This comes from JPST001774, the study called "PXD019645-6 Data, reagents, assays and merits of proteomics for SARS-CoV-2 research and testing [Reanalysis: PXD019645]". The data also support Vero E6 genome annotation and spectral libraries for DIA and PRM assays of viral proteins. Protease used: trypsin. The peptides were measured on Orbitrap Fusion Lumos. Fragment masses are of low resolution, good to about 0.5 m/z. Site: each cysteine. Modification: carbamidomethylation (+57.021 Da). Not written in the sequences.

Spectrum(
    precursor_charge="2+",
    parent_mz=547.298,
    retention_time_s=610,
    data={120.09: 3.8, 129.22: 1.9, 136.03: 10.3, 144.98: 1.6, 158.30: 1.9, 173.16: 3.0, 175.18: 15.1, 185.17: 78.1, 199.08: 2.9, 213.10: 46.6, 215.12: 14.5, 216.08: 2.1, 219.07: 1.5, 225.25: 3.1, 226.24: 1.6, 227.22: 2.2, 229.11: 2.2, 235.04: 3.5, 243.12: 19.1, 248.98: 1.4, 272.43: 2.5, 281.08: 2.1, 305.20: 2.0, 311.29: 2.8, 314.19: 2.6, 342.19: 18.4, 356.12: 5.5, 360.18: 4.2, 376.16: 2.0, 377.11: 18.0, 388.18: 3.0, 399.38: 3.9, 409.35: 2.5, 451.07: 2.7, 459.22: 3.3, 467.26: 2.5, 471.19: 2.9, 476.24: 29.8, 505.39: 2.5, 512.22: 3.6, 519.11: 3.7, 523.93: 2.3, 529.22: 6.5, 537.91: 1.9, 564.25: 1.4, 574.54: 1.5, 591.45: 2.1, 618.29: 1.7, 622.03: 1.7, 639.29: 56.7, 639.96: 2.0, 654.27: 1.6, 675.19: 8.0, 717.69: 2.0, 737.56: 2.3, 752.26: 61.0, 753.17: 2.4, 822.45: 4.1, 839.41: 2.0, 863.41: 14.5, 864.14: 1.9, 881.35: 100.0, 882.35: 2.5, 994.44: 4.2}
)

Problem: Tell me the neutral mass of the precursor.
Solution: From (m/z − 1.00728) × 2 we get 1092.581 Da.

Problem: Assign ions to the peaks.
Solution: 175.18: y1 | 377.11: y3 | 476.24: y4 | 639.29: y5 | 752.26: y6 | 881.35: y7 | 994.44: y8 | 213.10: b2 | 342.19: b3 | 618.29: b5 | 360.18: y3-NH3 | 459.22: y4-NH3 | 863.41: y7-H2O | 185.17: a2 | 314.19: a3 | 136.03: imm(Y) | 753.17: y6 isotope | 882.35: y7 isotope

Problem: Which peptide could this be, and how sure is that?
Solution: VLELYVSDR [99%]

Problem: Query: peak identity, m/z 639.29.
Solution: Assignment for m/z 639.29: y5, i.e. the last 5 residues (YVSDR), charge 1+.

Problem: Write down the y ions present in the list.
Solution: y1, y3, y4, y5, y6, y7 and y8.

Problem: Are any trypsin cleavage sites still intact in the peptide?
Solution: Missed sites: 0.

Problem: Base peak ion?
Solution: The peak at m/z 881.35 is y7: the last 7 residues (ELYVSDR), charge 1+.